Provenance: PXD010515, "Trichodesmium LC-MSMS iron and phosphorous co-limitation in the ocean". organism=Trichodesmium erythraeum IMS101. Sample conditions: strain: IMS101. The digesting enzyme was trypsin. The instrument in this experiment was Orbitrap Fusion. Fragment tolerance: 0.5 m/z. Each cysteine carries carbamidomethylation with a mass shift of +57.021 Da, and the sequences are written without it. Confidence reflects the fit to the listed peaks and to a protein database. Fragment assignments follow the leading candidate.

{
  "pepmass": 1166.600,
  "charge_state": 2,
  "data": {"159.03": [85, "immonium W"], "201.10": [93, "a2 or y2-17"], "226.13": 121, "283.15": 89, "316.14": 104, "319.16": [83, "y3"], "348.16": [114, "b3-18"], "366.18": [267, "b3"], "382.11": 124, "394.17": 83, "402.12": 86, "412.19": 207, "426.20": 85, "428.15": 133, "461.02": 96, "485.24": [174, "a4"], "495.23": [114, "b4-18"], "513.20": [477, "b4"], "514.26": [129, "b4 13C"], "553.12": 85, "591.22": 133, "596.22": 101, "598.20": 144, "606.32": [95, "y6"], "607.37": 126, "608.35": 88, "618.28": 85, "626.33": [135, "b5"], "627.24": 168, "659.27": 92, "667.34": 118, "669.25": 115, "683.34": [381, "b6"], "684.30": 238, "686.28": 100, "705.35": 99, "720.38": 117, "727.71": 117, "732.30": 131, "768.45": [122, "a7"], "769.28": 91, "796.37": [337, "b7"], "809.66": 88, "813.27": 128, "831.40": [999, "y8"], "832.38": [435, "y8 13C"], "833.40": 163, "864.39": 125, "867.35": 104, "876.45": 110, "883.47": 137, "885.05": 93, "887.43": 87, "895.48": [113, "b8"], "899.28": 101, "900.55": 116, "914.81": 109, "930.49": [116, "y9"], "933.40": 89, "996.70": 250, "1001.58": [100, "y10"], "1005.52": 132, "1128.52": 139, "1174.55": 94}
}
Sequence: IDHFLGLVSYWAVPQGETTAK [99%]
Formula: C109H162N26O31 | Theoretical neutral mass: 2331.1899 Da | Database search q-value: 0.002 | Source protein: 4-alpha-glucanotransferase (Tery_1296, Q116E8) | Protein's organism: Trichodesmium erythraeum | Neutral mass: 2331.185 Da | Order taken from the database: I1-H3, S9-W11, P14-Q15, G16-T18, T19-K21